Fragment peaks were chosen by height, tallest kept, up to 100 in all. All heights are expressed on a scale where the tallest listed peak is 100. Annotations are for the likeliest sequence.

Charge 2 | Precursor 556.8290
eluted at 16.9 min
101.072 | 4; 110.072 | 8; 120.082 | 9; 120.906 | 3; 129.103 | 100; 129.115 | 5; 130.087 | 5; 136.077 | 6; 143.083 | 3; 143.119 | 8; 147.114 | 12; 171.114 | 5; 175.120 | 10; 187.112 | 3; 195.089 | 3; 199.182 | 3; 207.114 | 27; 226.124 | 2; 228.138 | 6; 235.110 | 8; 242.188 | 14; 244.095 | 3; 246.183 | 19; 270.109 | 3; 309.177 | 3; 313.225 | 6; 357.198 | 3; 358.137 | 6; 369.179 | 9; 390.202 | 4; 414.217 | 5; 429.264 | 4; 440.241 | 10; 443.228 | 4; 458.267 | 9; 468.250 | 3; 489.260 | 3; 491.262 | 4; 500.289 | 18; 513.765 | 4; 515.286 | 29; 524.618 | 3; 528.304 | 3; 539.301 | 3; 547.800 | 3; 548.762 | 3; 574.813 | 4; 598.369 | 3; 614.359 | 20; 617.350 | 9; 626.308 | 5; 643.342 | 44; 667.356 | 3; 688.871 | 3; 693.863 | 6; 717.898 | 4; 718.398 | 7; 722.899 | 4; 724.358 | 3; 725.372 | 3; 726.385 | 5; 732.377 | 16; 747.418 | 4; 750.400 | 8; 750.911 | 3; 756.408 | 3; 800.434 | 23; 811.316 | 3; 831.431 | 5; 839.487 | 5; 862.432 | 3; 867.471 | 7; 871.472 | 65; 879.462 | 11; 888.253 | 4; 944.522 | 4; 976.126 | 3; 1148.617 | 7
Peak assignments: 129.103 (y1-H2O); 130.087 (y1-NH3); 147.114 (y1); 242.188 (b2); 246.183 (y2); 270.109 (int. GPD); 313.225 (b3); 369.179 (int. VGPD); 414.217 (int. AWVG); 458.267 (y4); 500.289 (y9++); 515.286 (y5); 598.369 (b5); 614.359 (y6); 800.434 (y7); 867.471 (b8); 871.472 (y8)
First choice: LKAWVGPDVK [0.99]
Modified residues: none
Molecular formula: C53H85N13O13
Calculated monoisotopic mass: 1111.6390 Da
Share of listed intensity explained: 49%
Backbone bonds with an ion: 8 of 9
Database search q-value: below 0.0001
Organism: Acididesulfobacillus acetoxydans
Order not shown by the fragments: P7-D8
Probably mixed in: AVLTHGFLVDEQGRK [z=3] - 171.114 (b2); 831.431 (y7); 839.487 (b8); 944.522 (y8); 1148.617 (y10)

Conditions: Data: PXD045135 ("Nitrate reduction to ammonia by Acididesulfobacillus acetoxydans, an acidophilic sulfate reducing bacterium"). The sample analysed here came from Acididesulfobacillus acetoxydans. Recorded for this sample: strain: DSM 29876; material: cells; medium: anoxic basal medium with glycerol and yeast extract; time: mid-exponential phase; treatment: sulfate as electron acceptor (20 mM sulfate). Proteins were cut into peptides with trypsin. Fragmentation was carried out by HCD, with Orbitrap Exploris 480 as the instrument.